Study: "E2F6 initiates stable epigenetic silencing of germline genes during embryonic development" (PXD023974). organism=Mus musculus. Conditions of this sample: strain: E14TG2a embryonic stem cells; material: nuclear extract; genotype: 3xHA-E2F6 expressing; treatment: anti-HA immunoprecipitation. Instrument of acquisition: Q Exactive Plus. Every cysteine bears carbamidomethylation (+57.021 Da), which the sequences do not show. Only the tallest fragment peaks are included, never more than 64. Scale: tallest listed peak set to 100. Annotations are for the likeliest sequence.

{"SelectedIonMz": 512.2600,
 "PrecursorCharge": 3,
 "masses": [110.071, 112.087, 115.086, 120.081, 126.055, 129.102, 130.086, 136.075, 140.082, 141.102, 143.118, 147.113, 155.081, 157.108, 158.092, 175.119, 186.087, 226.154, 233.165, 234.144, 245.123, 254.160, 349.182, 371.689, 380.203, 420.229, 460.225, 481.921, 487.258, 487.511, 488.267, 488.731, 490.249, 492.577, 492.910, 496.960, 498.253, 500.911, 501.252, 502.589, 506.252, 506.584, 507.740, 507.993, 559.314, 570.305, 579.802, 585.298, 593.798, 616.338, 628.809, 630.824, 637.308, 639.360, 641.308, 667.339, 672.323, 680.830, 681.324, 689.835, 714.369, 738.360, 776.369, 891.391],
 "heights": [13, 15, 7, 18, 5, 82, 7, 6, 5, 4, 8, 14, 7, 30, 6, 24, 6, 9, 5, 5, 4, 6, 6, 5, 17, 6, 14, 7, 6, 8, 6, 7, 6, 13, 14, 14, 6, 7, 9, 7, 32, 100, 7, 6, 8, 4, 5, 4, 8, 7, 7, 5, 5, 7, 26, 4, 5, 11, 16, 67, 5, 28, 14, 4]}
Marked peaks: parent-NH3+++ = 506.584, y12++ = 689.835, parent-H2O+++ = 506.252, y1-H2O = 157.108, y11++ = 641.308, y1 = 175.119, b6++ = 380.203, y12-NH3++ = 681.324, imm(R-NH3) = 112.087, b7++ = 460.225, y7 = 776.369, imm(H) = 110.071, b12++ = 680.830, b10++ = 593.798, y5 = 559.314, y6 = 616.338, internal GP = 155.081, b8++ = 488.731, b11-NH3++ = 628.809, b4 = 488.267, y1-NH3 = 158.092, y3 = 349.182, b2 = 254.160, b12-NH3++ = 672.323, b6-NH3++ = 371.689, b11++ = 637.308, y8 = 891.391, y2-NH3 = 245.123
Top candidate: RPPHRDCGPLSSR (99%)
Mods: only the fixed ones | Formula: C62H103N25O19S | Error: -0.1 ppm | Protein: Nuclear envelope pore membrane protein POM 121 (Pom121, Q8K3Z9) | Order not fixed by the main ion series: P3-H4, P9-L10